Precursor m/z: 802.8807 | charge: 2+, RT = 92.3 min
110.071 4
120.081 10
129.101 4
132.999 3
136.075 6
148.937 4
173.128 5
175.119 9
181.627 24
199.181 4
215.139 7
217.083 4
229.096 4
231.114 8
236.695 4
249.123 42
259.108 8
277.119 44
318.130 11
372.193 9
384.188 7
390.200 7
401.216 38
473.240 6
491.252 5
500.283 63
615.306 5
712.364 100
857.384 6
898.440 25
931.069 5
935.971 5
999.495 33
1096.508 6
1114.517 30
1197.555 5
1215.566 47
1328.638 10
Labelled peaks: 175.119 (y1+), 401.216 (y3+), 500.283 (y4+), 615.306 (y5+), 712.364 (y6+), 898.440 (y7+), 999.495 (y8+), 1114.517 (y9+), 1215.566 (y10+), 1328.638 (y11+), 277.119 (b2+), 390.200 (b3+), 491.252 (b4+), 384.188 (y3-NH3+), 1096.508 (y9-H2O+), 1197.555 (y10-H2O+), 259.108 (b2-H2O+), 372.193 (b3-H2O+), 473.240 (b4-H2O+), 249.123 (a2+), 215.139 (int(IT)), 217.083 (int(TD)), 318.130 (int(TDT)), 120.081 (immonium F)
Suggested sequence: EFITDTWPDVPER (confidence 0.99)
Molecular formula: C73H105N17O24 | Precursor error: -3.1 ppm | Intensity explained: 86% | Bond coverage: 10 of 12 | Cleavage: one end was not made by the enzyme | Residues whose order the peaks leave open: E1-F2, P11-E12

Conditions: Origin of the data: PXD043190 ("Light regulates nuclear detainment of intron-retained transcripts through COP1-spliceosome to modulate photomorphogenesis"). The material is from Arabidopsis thaliana. Sample details: genotype: DCS2 overexpression (YFP tag); treatment: immunoprecipitation bait DCS2 (YFP tag). Protease used: trypsin. MS instrument: Orbitrap Fusion | fragmentation: HCD.